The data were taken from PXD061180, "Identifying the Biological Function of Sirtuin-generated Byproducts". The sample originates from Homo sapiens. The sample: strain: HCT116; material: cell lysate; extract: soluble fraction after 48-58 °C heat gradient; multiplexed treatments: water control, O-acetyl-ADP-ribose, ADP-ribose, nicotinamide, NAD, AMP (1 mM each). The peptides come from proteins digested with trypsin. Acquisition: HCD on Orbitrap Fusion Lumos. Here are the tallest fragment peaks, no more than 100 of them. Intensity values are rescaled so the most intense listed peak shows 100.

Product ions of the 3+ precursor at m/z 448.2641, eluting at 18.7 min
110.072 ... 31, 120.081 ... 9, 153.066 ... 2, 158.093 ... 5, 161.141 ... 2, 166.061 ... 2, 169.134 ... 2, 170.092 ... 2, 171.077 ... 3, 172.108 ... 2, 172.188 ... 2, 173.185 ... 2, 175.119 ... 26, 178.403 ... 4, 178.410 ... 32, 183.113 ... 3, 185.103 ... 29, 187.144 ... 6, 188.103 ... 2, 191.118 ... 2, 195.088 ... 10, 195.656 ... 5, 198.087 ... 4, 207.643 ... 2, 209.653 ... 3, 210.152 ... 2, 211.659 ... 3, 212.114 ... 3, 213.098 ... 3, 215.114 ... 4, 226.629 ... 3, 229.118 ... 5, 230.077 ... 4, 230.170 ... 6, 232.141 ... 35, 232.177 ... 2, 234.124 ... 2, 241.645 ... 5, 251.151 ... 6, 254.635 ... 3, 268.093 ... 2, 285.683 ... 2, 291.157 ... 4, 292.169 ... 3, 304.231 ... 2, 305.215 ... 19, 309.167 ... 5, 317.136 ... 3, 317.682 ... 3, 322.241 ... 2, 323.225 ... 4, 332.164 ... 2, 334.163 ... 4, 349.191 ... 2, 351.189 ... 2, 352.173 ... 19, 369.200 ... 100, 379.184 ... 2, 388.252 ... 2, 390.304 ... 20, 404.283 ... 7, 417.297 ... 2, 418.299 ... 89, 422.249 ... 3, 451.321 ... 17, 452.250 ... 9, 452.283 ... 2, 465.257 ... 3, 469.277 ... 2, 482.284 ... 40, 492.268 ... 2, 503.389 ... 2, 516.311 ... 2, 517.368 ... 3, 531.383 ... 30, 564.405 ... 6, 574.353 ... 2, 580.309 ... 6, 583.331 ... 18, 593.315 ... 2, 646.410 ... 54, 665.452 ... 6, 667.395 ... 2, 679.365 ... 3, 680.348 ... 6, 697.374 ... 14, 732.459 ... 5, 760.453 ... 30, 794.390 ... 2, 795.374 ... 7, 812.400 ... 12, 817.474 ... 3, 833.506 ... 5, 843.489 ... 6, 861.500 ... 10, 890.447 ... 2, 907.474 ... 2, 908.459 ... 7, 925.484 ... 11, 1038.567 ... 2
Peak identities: 175.12 y1, 232.14 y2, 369.20 y3, 185.10 y3^2+, 482.28 y4, 241.65 y4^2+, 583.33 y5, 292.17 y5^2+, 697.37 y6, 349.19 y6^2+, 812.40 y7, 925.48 y8, 309.17 y8^3+, 418.30 b1, 531.38 b2, 646.41 b3, 760.45 b4, 861.50 b5, 158.09 y1-NH3, 215.11 y2-NH3, 351.19 y3-H2O, 352.17 y3-NH3, 465.26 y4-NH3, 679.37 y6-H2O, 680.35 y6-NH3, 794.39 y7-H2O, 795.37 y7-NH3, 907.47 y8-H2O, 908.46 y8-NH3, 843.49 b5-H2O, 390.30 a1, 503.39 a2, 732.46 a4, 833.51 a5, 195.09 HG internal, 229.12 LD internal, 230.08 DN internal, 251.15 IH internal, 110.07 Imm-H, 305.22 cleaved tag
Ranked matches:
1. (tmtpro)-ILDNTIHGR (almost certain, 99%)
Calculated mass: 1341.7689 Da
Mass error: +1.1 ppm
Matched intensity: 75%
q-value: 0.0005
Protein: COP9 signalosome complex subunit 2 (COPS2, P61201)
Residues: 393-401
Organism: Homo sapiens
Neutral mass: 1341.770 Da